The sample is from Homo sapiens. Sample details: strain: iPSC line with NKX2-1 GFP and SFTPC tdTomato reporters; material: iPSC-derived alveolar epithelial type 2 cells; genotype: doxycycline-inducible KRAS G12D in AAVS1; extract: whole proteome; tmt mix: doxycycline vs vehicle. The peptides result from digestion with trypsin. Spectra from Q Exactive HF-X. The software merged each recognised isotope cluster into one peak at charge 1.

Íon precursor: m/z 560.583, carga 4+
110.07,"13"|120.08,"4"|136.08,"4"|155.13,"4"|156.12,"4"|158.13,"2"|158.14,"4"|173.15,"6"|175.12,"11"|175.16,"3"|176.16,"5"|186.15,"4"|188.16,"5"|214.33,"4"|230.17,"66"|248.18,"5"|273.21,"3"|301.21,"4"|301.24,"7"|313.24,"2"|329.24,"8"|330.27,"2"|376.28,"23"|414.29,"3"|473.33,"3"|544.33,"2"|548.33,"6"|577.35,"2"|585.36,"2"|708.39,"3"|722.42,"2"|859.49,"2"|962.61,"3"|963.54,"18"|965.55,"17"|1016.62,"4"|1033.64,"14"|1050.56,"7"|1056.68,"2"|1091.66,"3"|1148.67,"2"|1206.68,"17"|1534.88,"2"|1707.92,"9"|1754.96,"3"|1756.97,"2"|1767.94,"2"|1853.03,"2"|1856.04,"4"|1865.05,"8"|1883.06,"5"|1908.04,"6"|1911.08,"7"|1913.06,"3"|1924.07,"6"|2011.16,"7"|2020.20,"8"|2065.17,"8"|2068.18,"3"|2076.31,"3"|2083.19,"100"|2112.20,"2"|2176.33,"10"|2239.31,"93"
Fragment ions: 376.28 = y1 +K[TMT6plex], 548.33 = y3 +GD, 1033.64 = y5 +QK[TMT6plex], 1148.67 = y6 +N[Deamidated], 1911.08 = y10, 329.24 = b1 +[TMT6plex]-V, 962.61 = b4 +FK[TMT6plex]E, 1091.66 = b5 +E, 1206.68 = b6 +N[Deamidated], 1016.62 = y5-NH3, 301.24 = a1, 2239.31 = precursor, 120.08 = F immonium, 230.17 = whole tag
Peptide candidates:
- [TMT6plex]-VFK[TMT6plex]EEN[Deamidated]QK[TMT6plex]GDK[TMT6plex] | 99%
Mods: a TMT 6/10/11-plex tag on the N-terminus, a TMT 6/10/11-plex tag on K3, deamidation on N6, a TMT 6/10/11-plex tag on K8 and a TMT 6/10/11-plex tag on K11; Calculated monoisotopic mass: 2238.3031 Da; Bond coverage: 6 of 10; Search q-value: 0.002; Protein match: Bcl-2-associated transcription factor 1 (BCLAF1, Q9NYF8); Protein positions: 674-684; Protein's organism: Homo sapiens; Neutral mass: 2238.303 Da